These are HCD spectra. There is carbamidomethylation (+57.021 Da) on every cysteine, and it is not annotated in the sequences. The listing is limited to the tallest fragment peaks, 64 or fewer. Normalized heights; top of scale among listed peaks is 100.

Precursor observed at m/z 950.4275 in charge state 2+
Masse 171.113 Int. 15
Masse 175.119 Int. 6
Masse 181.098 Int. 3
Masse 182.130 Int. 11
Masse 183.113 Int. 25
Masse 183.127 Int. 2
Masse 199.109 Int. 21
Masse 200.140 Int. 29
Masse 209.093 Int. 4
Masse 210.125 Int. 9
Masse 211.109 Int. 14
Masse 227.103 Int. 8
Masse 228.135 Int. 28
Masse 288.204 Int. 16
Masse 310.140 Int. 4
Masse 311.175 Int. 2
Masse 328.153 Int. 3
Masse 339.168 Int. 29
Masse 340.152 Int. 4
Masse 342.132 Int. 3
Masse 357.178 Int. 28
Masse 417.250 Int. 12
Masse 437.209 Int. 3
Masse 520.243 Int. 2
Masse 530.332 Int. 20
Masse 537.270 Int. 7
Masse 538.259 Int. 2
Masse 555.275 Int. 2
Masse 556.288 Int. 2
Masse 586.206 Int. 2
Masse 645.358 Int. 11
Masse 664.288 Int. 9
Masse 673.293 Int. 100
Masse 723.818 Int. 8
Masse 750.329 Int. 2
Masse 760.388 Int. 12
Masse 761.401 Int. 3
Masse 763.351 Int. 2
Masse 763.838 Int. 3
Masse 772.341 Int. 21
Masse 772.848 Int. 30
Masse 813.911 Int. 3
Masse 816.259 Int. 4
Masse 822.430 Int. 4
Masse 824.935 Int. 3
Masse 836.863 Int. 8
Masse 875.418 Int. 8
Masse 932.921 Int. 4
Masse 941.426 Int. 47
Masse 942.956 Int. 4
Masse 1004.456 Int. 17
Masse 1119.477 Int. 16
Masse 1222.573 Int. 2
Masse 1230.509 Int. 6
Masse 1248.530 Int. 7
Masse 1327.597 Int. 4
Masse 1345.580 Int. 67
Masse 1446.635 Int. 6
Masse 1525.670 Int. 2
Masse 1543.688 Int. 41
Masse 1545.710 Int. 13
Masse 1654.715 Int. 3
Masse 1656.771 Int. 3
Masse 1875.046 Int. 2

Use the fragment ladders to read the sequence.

The precursor, m/z 950.4275 with charge state 2+, has neutral mass 1898.840 Da.

y series, C-terminal end first, starting from the mass of water plus a proton (19.018):
y1 175.119: +156.101 = R
y2 288.204: +113.085 = L/I
y3 417.250: +129.046 = E
y4 530.332: +113.082 = L/I
y5 645.358: +115.026 = D
y6 760.388: +115.030 = D
y7 875.418: +115.030 = D
y8 1004.456: +129.038 = E
y9 1119.477: +115.021 = D
y10 1248.530: +129.053 = E
y11 1345.580: +97.050 = P
y12 1446.635: +101.055 = T
y13 1543.688: +97.053 = P
Remainder from the last y ion to MH+: 356.16 = a gap (residues unknown)

With a proton (1.007) as the starting point, the b ladder from the N-terminus reads:
b2 228.135: +227.128 = a gap consistent with A + R, or L/I + N, or Q + V
b3 357.178: +129.043 = E
b5 555.275: +198.097 = a gap consistent with P + T

Result: [227.128 Da]EPTPEDEDDDLELR, incomplete where a mass is shown. Each L may be isoleucine.

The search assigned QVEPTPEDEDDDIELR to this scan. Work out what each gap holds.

- QV: calculated 227.127, observed 227.128
Calculated mass 1898.838 Da; observed 1898.840 Da.

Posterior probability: 0.99
Peak annotations: 171.113 [PT-CO internal]; 175.119 [y1]; 181.098 [PT-H2O internal]; 199.109 [PT internal]; 200.140 [a2]; 209.093 [EP-H2O internal]; 210.125 [b2-H2O]; 211.109 [b2-NH3]; 227.103 [EP internal]; 228.135 [b2]; 288.204 [y2]; 310.140 [EPT-H2O internal]; 328.153 [EPT internal]; 339.168 [b3-H2O]; 340.152 [b3-NH3]; 342.132 [PED internal]; 357.178 [b3]; 417.250 [y3]; 437.209 [b4-NH3]; 530.332 [y4]; 537.270 [b5-H2O]; 538.259 [b5-NH3]; 555.275 [b5]; 586.206 [PEDED internal]; 645.358 [y5]; 664.288 [y11-H2O 2+]; 673.293 [y11 2+]; 723.818 [y12 2+]; 760.388 [y6]; 763.838 [y13-NH3 2+]; 772.341 [y13 2+]; 772.848 [y13 2+ M+1]; 836.863 [y14 2+]; 875.418 [y7]; 941.426 [parent-H2O 2+]; 1004.456 [y8]; 1119.477 [y9]; 1230.509 [y10-H2O]; 1248.530 [y10]; 1345.580 [y11]; 1446.635 [y12]; 1525.670 [y13-H2O]; 1543.688 [y13]; 1654.715 [y14-H2O]